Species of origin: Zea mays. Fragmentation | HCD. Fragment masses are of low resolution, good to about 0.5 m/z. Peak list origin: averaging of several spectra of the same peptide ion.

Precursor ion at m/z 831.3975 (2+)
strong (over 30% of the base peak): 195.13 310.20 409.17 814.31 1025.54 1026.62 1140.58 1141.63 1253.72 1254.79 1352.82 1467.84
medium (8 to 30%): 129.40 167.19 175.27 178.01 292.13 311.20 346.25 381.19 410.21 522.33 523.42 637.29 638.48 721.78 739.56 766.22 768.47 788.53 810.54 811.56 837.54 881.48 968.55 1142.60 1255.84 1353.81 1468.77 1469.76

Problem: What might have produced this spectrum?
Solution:
1. GHDVLDGSAATTQAYR (very strong)

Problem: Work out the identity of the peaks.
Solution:
167.19,a2
175.27,y1
195.13,b2
292.13,b3-H2O
310.20,b3
381.19,a4
409.17,b4 or y3
522.33,b5
523.42,b5 13C
637.29,b6
739.56,y6
810.54,y7
811.56,y7 13C
881.48,y8
968.55,y9
1025.54,y10
1026.62,y10 13C
1140.58,y11
1141.63,y11 13C
1253.72,y12
1254.79,y12 13C
1352.82,y13
1353.81,y13 13C
1467.84,y14
1468.77,y14 13C

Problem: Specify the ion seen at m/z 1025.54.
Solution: It is y10 at m/z 1025.54: the last 10 residues (GSAATTQAYR), charge 1+.

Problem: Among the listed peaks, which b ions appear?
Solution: b2, b3, b5 and b6.

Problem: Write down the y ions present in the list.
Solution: y1, y6, y7, y8, y9, y10, y11, y12, y13 and y14.